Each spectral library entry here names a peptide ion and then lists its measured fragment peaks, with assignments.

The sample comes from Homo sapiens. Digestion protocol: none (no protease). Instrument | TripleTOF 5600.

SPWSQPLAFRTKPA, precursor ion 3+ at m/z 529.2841
```
- 120.082 [3] (imm F)
- 157.098 [12] (a2)
- 159.089 [13] (imm W)
- 183.151 [2]
- 185.090 [3] (b2)
- 187.107 [10] (y2)
- 187.119 [2]
- 216.096 [4]
- 259.120 [2]
- 284.133 [2]
- 353.161 [2] (b3-H2O)
- 369.219 [4]
- 371.171 [5] (b3)
- 384.162 [3]
- 462.255 [3]
- 482.239 [2]
- 499.225 [2]
- 499.242 [3]
- 501.307 [3]
- 556.311 [2] (y10-NH3++)
- 556.336 [3]
- 586.264 [3] (b5)
- 604.361 [2]
- 701.393 [8] (y12++)
- 719.419 [7] (y6)
- 790.430 [4]
- 790.444 [7]
- 790.469 [13] (y7)
- 790.507 [3]
- 814.469 [5]
- 814.490 [13]
- 814.527 [2]
- 903.530 [4]
- 903.540 [3] (y8)
- 903.556 [3]
- 925.523 [2]
- 983.598 [2]
- 1000.582 [50]
- 1000.605 [32] (y9)
- 1000.639 [6]
- 1000.653 [5]
- 1029.546 [3]
- 1029.594 [6]
- 1029.631 [3]
- 1057.453 [5]
- 1110.638 [7] (y10-H2O)
- 1110.662 [3]
- 1215.630 [3]
- 1215.646 [11]
- 1215.673 [6]
- 1215.688 [15] (y11)
- 1215.702 [4]
- 1384.639 [3]
- 1384.736 [2] (y12-NH3)
- 1401.701 [4]
- 1401.752 [15] (y12)
- 1401.821 [8]
- 1401.855 [5]
- 1437.792 [3]
- 1498.805 [16] (y13)
- 1498.852 [7]
- 1585.849 [100] (precursor)
- 1585.947 [10]
- 2999.020 [3]
```
ID confidence: confident